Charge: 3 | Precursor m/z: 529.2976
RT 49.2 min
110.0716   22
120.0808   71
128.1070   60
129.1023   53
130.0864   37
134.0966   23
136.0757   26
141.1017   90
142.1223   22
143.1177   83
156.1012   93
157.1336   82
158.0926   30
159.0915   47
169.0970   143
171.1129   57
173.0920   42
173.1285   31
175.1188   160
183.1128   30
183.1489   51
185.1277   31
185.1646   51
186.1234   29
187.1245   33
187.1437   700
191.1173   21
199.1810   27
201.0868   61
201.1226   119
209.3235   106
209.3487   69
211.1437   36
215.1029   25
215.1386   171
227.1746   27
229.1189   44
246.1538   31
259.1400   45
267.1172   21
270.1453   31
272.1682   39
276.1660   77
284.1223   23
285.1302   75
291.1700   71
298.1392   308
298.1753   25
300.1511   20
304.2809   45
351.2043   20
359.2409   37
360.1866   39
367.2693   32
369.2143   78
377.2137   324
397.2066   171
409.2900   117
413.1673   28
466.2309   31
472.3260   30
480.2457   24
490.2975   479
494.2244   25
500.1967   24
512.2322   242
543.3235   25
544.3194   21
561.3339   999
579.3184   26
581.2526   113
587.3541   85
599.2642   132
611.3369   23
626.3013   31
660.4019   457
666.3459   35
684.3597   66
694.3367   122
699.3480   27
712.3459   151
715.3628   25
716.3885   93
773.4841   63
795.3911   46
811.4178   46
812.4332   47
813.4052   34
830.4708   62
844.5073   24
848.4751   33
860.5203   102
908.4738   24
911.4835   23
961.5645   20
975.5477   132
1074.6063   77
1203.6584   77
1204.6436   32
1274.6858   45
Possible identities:
1. TLPAEVDSLVALTTR	0.99
Mods: none; Precursor mass error: -0.8 ppm; Explained intensity: 69%; Cleavages seen: 13 of 14; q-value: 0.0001; Protein: Uncharacterized protein (TGGT1_215220, S7W531); Protein positions: 406-420; Protein's organism: Toxoplasma gondii; Stretches of unproven order: T1-L2
Annotation: PA-CO internal = 141.1017, VA-CO internal = 143.1177, AL-CO internal = 157.1336, y1-NH3 = 158.0926, PA internal = 169.0970, VA internal = 171.1129, AE-CO internal = 173.0920, SL-CO internal = 173.1285, y1 = 175.1188, SL-H2O internal = 183.1128, LP-CO internal = 183.1489, AL internal = 185.1277, a2 = 187.1437, AE internal = 201.0868, SL internal = 201.1226, LP internal = 211.1437, VD internal = 215.1029, b2 = 215.1386, EV internal = 229.1189, y2-NH3 = 259.1400, y5-H2O++ = 272.1682, y2 = 276.1660, PAE internal = 298.1392, y3-NH3 = 360.1866, y3 = 377.2137, PAEV internal = 397.2066, y4 = 490.2975, PAEVD internal = 512.2322, y5-H2O = 543.3235, y5 = 561.3339, PAEVDS internal = 599.2642, b6 = 611.3369, y6 = 660.4019, y7 = 773.4841, b8-H2O = 795.3911, b8 = 813.4052, y8 = 860.5203, b9-H2O = 908.4738, y9 = 975.5477, y10 = 1074.6063, y11 = 1203.6584, y12 = 1274.6858

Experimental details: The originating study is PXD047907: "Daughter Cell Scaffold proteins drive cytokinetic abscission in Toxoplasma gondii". The sample originates from Toxoplasma gondii GT1. Tachyzoite lysates immunoprecipitated with anti-HA (Protein A beads); inputs urea/trypsin digested, IPs digested with iST kit (Trypsin/LysC); nanoLC C18 90 min gradient on Q Exactive HF, DDA top20 HCD. Conditions of this sample: material: tachyzoites. Peptides were generated by digestion with trypsin.